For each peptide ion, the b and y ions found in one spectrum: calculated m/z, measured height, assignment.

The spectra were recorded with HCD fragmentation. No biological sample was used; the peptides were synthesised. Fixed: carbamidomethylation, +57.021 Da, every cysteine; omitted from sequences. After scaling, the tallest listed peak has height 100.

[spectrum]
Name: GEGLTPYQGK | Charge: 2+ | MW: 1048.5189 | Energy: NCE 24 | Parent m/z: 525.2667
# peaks
[187.071, 39] (b2)
[204.134, 10] (y2)
[244.093, 34] (b3)
[296.658, 2] (y5^2)
[332.193, 5] (y3)
[347.182, 7] (y6^2)
[357.177, 19] (b4)
[432.235, 2] (y8^2)
[458.225, 21] (b5)
[495.256, 4] (y4)
[592.309, 100] (y5)
[693.357, 87] (y6)
[806.441, 6] (y7)
[846.399, 2] (b8)
[863.462, 45] (y8)

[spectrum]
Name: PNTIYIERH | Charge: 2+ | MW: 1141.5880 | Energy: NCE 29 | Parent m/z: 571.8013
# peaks
[156.077, 21] (y1)
[212.103, 53] (b2)
[312.178, 11] (y2)
[313.151, 51] (b3)
[359.188, 2] (y5^2)
[415.730, 1] (y6^2)
[426.235, 11] (b4)
[441.220, 15] (y3)
[466.253, 3] (y7^2)
[494.267, 8] (b8^2)
[523.275, 11] (y8^2)
[554.305, 29] (y4)
[589.298, 4] (b5)
[702.382, 1] (b6)
[717.368, 100] (y5)
[830.452, 28] (y6)
[931.500, 44] (y7)
[987.526, 9] (b8)
[1045.542, 24] (y8)

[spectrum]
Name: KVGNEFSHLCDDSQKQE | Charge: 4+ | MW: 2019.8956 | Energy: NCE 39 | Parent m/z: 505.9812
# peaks
[148.060, 100] (y1)
[228.171, 16] (b2)
[276.119, 16] (y2)
[285.192, 8] (b3)
[338.177, 28] (b6^2)
[399.235, 16] (b4)
[404.214, 40] (y3)
[450.222, 28] (b8^2)
[506.764, 12] (b9^2)
[528.278, 32] (b5)
[532.273, 12] (y4)
[586.779, 8] (b10^2)
[619.305, 8] (y5)
[644.293, 20] (b11^2)
[675.346, 4] (b6)
[701.806, 16] (b12^2)
[762.378, 16] (b7)
[899.437, 16] (b8)
[1012.521, 8] (b9)